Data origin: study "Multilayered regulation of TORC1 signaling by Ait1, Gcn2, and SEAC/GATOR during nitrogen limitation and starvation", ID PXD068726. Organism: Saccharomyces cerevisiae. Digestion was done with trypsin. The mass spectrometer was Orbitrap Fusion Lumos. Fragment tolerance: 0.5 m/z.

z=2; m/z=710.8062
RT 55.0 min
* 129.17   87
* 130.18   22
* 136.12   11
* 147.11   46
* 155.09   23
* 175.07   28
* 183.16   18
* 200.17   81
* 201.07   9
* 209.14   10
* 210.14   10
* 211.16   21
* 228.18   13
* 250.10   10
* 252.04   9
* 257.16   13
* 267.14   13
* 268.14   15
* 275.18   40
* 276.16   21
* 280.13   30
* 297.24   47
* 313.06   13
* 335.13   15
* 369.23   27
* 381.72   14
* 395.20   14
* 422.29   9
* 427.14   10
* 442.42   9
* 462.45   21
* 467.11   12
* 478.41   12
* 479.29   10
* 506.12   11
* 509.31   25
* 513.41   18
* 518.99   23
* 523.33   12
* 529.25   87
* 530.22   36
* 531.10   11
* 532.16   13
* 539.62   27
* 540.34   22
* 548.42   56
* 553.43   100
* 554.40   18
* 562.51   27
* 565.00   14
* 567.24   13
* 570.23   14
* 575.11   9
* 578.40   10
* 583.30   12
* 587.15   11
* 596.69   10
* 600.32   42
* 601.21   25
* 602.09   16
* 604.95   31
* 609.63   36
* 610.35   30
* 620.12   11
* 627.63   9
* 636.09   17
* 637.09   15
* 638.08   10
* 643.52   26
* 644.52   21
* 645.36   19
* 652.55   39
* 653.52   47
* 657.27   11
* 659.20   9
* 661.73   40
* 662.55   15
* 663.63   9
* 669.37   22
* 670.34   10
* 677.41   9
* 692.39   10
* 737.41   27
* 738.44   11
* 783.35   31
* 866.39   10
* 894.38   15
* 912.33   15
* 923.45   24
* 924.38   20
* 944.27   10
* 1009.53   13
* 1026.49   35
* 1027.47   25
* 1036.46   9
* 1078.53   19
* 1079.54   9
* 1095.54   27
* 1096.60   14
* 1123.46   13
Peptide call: NLS(+79.97)NENC(+57.02)SFKK
Assignment confidence: 99%
Modifications: phosphorylation on S3 and carbamidomethylation on C7 | Precursor mass error: +8.8 ppm | Share of listed intensity explained: 34% | From protein: Protein SST2 (SST2, P11972) | Location: 585-595 | Measured neutral mass: 1419.598 Da | Order not shown by the fragments: N1-L2, N4-E5, C7-S8
Matched peaks: 129.17 -> y1-H2O, 147.11 -> y1, 200.17 -> a2, 211.16 -> b2-NH3, 228.18 -> b2, 257.16 -> y2-H2O, 275.18 -> y2, 297.24 -> b3-H3PO4, 395.20 -> b3, 422.29 -> y3, 509.31 -> y4 or b4, 540.34 -> b5-H3PO4, 548.42 -> y9-H3PO4^2, 604.95 -> y10-H3PO4^2, 620.12 -> b5-H2O, 661.73 -> precursor-H3PO4^2, 669.37 -> y5, 670.34 -> y5 iso1, 783.35 -> y6, 894.38 -> y7-H2O or b7-H2O, 912.33 -> b7 or y7, 1026.49 -> y8, 1027.47 -> y8 iso1, 1095.54 -> y9-H3PO4, 1096.60 -> y9-H3PO4 iso1